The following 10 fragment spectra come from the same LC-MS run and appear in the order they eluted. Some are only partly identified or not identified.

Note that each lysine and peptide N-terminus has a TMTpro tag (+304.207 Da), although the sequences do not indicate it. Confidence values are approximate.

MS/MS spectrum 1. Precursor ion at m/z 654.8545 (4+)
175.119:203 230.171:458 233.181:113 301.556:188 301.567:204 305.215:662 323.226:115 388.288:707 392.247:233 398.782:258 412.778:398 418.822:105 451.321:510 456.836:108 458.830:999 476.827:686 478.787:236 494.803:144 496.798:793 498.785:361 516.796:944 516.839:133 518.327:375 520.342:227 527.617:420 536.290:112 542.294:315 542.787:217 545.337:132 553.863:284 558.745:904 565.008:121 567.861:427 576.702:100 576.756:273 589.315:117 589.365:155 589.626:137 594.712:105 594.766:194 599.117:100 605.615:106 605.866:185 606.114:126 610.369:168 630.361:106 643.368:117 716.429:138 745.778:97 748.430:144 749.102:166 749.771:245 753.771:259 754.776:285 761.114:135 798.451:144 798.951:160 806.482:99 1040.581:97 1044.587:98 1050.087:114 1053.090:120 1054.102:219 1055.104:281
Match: SKPNVPAESRS[Phospho]RS[Phospho]K selected as M+1 (40%) / SKPNVPAES[Phospho]RSRS[Phospho]K selected as M+1 (15%)
These differ only in where the modification sits.
Explained peaks, assuming the first:
intact tag 305.215
b1 392.247
b2++ 412.778
y1 451.321
b4++ 518.327
y2-H3PO4 520.342
b5++ 567.861
b8++ 716.429

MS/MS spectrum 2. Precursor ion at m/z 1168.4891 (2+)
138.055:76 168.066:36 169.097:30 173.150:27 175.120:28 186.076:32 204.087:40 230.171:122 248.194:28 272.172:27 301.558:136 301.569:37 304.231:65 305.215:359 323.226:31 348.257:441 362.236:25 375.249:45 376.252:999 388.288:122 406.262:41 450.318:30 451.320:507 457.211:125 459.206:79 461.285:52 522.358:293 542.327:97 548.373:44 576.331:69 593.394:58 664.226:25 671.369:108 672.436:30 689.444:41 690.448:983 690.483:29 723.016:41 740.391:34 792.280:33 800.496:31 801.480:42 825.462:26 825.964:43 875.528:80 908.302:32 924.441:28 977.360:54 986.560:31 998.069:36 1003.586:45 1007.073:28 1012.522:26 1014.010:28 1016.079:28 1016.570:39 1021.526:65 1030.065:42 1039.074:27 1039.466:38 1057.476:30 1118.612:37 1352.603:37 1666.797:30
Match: APS[Phospho]ES[Phospho]S[Phospho]DDQGQPAAK (98%)
Explained peaks:
PA internal 169.097
intact tag 305.215
a1 348.257
b1 376.252
y1 451.320
y2 522.358
b3-H3PO4 542.327
y3 593.394
b4-H3PO4 671.369
y4-H2O 672.436
y4 690.448
y5-NH3 801.480
y6 875.528
y7-NH3 986.560
y7 1003.586
y8 1118.612

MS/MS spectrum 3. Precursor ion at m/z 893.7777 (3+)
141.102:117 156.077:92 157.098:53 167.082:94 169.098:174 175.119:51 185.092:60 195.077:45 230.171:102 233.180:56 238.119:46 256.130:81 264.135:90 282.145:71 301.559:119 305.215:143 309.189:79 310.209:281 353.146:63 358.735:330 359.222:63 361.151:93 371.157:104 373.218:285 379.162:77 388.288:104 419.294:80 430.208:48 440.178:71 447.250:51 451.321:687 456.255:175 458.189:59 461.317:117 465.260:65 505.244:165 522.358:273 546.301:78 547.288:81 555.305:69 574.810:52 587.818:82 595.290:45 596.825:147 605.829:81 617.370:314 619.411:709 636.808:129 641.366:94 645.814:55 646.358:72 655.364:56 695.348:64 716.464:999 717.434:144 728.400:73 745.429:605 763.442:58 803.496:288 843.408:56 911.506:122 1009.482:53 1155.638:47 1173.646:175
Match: RSS[Phospho]QPS[Phospho]PTTVPASDSPPAK selected as M+1 (55%) / RS[Phospho]SQPS[Phospho]PTTVPASDSPPAK selected as M+1 (40%)
These differ only in where the modification sits.
Explained peaks, assuming the first:
PA-CO internal 141.102
SP-CO internal 157.098
SP-H2O internal 167.082
PA internal 169.098
SP internal 185.092
PAS-H2O internal 238.119
PAS internal 256.130
SPP-H2O internal 264.135
SPP internal 282.145
intact tag 305.215
b3-H3PO4++ 309.189
y3++ 310.209
y4++ 358.735
PASD internal 371.157
b4-H3PO4++ 373.218
y1 451.321
PASDS internal 458.189
b1 461.317
b6-H3PO4++ 505.244
y2 522.358
b3-H3PO4 617.370
y3 619.411
y4 716.464
b4-H3PO4 745.429
y5 803.496
b4 843.408
b6-H3PO4 1009.482
y9-H2O 1155.638
y9 1173.646

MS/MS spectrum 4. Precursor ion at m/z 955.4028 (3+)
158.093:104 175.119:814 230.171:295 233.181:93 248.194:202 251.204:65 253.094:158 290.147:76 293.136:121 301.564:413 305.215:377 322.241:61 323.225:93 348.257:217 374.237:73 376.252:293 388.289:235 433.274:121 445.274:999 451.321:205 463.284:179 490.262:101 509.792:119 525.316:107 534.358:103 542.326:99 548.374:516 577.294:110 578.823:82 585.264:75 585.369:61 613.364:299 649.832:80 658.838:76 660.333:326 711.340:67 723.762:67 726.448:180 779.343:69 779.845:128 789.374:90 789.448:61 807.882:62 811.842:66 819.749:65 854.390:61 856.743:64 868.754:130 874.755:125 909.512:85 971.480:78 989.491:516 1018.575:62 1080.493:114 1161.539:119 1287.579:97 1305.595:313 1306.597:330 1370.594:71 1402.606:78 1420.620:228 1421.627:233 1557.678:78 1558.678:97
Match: AS[Phospho]PALGSGHHDGSGDS[Phospho]LEM[Oxidation]SSLDR selected as M+1 (55%) / AS[Phospho]PALGSGHHDGS[Phospho]GDSLEM[Oxidation]SSLDR selected as M+1 (20%) / AS[Phospho]PALGS[Phospho]GHHDGSGDSLEM[Oxidation]SSLDR selected as M+1 (10%)
These differ only in where the modification sits.
Explained peaks, assuming the first:
y1-NH3 158.093
y1 175.119
y2 290.147
intact tag 305.215
a1 348.257
b1 376.252
b2-H3PO4 445.274
y4 490.262
b3-H3PO4 542.326
y5 577.294
b4-H3PO4 613.364
b11-H3PO4++ 658.838
y6-CH4SO 660.333
b4 711.340
b5-H3PO4 726.448
y7-CH4SO 789.374

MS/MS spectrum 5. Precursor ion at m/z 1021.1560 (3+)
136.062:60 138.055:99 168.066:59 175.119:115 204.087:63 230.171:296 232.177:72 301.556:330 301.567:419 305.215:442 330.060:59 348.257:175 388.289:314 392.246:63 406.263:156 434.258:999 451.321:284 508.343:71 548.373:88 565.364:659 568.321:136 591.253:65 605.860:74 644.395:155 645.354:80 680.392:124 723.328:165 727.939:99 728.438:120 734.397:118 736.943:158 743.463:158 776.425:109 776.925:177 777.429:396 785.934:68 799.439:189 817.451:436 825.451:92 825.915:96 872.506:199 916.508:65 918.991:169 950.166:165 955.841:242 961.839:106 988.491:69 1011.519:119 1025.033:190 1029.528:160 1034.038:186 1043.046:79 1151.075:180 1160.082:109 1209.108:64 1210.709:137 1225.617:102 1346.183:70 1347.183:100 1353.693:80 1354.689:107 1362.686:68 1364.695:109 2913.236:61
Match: EPIVEVRT[Phospho]EEERT[Phospho]PN[Deamidated]HDGGK (90%)
Explained peaks:
intact tag 305.215
a1 406.263
b1 434.258
y1 451.321
y2 508.343
y3 565.364
b8-H3PO4++ 605.860
b3 644.395
y4 680.392
b4 743.463
y5-H2O 799.439
y5 817.451
b5 872.506
p-H3PO4+++ 988.491
y7-H2O 1011.519
y7 1029.528
b8-H3PO4 1210.709

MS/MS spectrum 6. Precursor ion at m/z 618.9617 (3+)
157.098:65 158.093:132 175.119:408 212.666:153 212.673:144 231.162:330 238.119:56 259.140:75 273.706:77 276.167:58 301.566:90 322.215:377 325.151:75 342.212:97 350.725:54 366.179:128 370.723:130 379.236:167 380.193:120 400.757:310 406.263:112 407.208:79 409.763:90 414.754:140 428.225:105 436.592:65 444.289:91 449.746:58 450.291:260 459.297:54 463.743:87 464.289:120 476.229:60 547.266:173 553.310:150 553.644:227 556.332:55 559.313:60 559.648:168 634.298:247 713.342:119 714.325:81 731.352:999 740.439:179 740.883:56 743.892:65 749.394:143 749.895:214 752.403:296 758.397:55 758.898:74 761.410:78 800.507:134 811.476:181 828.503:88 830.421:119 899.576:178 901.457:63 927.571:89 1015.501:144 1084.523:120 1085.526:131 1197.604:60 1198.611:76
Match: RLS[Phospho]GGAVPSAS[Phospho]MTR selected as M+1 (98%)
Explained peaks:
y1-NH3 158.093
y1 175.119
b1++ 231.162
y2-NH3 259.140
y2 276.167
b3-H3PO4++ 322.215
b4-H3PO4++ 350.725
y7-H3PO4++ 366.179
b5-H3PO4++ 379.236
y3 407.208
b6-H3PO4++ 414.754
b5++ 428.225
b6++ 463.743
b7-H3PO4++ 464.289
y4-H3PO4 476.229
y5-H3PO4 547.266
b9-H3PO4++ 556.332
y6-H3PO4 634.298
y7-H3PO4 731.352
b6-H3PO4 828.503
y8-H3PO4 830.421
y9-H3PO4 901.457
b7-H3PO4 927.571
y11-H3PO4 1015.501

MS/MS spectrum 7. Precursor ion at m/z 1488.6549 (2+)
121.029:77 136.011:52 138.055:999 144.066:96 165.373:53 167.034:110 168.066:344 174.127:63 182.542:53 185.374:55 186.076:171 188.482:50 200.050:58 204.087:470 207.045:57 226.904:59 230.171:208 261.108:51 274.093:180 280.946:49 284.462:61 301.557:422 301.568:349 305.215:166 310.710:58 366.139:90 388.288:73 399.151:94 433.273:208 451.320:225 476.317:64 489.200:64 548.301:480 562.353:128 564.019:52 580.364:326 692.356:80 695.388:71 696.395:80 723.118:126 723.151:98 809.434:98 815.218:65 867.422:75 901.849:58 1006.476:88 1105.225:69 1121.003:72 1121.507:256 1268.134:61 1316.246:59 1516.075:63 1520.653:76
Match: QDGSS[Phospho]SASDPDADYSAEVNDEK selected as M+1 (30%) / QDGSSSAS[Phospho]DPDADYSAEVNDEK selected as M+1 (25%) / QDGSSS[Phospho]ASDPDADYSAEVNDEK selected as M+1 (20%) / QDGSSSASDPDADY[Phospho]SAEVNDEK selected as M+1 (10%)
These differ only in where the modification sits.
Explained peaks, assuming the first:
intact tag 305.215
DPDA internal 399.151
b1 433.273
y1 451.320
b2 548.301
y2-H2O 562.353
y2 580.364
b4 692.356
y3 695.388
y3 M+1 696.395
y4 809.434
b8-H3PO4 1006.476
b9-H3PO4 1121.507

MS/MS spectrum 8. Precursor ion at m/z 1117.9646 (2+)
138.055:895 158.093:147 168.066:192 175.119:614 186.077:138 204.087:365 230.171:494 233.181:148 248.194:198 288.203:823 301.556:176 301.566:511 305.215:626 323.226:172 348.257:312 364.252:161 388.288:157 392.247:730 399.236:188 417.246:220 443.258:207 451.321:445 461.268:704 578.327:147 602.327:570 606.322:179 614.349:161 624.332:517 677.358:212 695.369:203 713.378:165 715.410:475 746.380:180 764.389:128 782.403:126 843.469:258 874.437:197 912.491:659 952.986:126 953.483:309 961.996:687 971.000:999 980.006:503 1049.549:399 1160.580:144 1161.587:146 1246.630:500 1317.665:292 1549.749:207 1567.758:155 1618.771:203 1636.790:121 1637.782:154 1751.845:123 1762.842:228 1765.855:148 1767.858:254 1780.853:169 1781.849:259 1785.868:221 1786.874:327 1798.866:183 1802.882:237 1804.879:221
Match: SS[Phospho]YAS[Phospho]QHS[Phospho]QLGQELR (85%)
Explained peaks:
y1-NH3 158.093
y1 175.119
y2 288.203
intact tag 305.215
a1 364.252
b1 392.247
y3-H2O 399.236
y3 417.246
b2-H3PO4 461.268
y5 602.327
b3-H3PO4 624.332
b4-H3PO4 695.369
y6 715.410
y7 843.469
y8-H3PO4 912.491
y9-H3PO4 1049.549

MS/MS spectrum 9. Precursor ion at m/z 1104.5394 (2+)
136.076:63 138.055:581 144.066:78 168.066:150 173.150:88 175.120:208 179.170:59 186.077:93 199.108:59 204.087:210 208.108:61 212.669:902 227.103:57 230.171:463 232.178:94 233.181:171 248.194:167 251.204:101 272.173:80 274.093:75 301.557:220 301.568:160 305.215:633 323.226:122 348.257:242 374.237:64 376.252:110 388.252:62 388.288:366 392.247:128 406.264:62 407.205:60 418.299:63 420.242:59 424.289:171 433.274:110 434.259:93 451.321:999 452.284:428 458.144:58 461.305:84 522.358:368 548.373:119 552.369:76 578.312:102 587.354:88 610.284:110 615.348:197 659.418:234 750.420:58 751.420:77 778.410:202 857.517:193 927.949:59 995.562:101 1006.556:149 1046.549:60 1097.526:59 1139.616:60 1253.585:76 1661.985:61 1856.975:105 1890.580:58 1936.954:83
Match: FYYS[Phospho]SGSSSPTHAK selected as M+1 (30%) / FYYSSGSSS[Phospho]PTHAK selected as M+1 (20%) / FYYSS[Phospho]GSSSPTHAK selected as M+1 (15%) / FYYSSGSS[Phospho]SPTHAK selected as M+1 (10%)
These differ only in where the modification sits.
Explained peaks, assuming the first:
immonium Y 136.076
intact tag 305.215
PTHA internal 407.205
a1 424.289
y1 451.321
b1 452.284
y2 522.358
a2 587.354
b2 615.348
y3 659.418
a3 750.420
a3 M+1 751.420
b3 778.410
y5 857.517

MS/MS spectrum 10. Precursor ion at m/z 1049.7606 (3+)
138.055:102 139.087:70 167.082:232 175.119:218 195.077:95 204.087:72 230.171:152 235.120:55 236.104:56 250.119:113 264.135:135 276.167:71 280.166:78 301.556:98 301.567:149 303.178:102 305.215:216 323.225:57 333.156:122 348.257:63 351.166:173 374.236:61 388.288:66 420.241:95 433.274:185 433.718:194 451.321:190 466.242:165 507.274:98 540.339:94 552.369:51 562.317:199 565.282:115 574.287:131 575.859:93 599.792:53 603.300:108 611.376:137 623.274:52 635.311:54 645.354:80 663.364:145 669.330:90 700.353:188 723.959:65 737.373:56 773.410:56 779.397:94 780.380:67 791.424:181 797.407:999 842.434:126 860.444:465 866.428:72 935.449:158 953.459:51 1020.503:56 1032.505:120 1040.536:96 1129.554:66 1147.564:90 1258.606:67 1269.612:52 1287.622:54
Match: QETQS[Phospho]PTMS[Phospho]PLAS[Phospho]PPSS[Phospho]PPHYQR (70%) / QETQS[Phospho]PT[Phospho]MSPLAS[Phospho]PPSS[Phospho]PPHYQR (20%) / QETQS[Phospho]PT[Phospho]MS[Phospho]PLASPPSS[Phospho]PPHYQR (5%)
These differ only in where the modification sits.
Explained peaks, assuming the first:
y1 175.119
PH internal 235.120
y2 303.178
intact tag 305.215
b1 433.274
y7-H3PO4++ 433.718
y3 466.242
b2 562.317
y10-H3PO4++ 574.287
y4 603.300
y10++ 623.274
b3-H2O 645.354
b3 663.364
y5 700.353
b4-H2O 773.410
y6-NH3 780.380
b4 791.424
y6 797.407
b5-H3PO4 860.444
y7-H3PO4 866.428
y8-H3PO4 953.459
y10-H3PO4 1147.564

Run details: Sample organism: Mus musculus. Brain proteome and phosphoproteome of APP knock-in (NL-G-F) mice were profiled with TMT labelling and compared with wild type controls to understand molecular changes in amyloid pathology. Sample details: material: brain. enzyme=trypsin. Instrument: Q Exactive HF; fragmentation: HCD.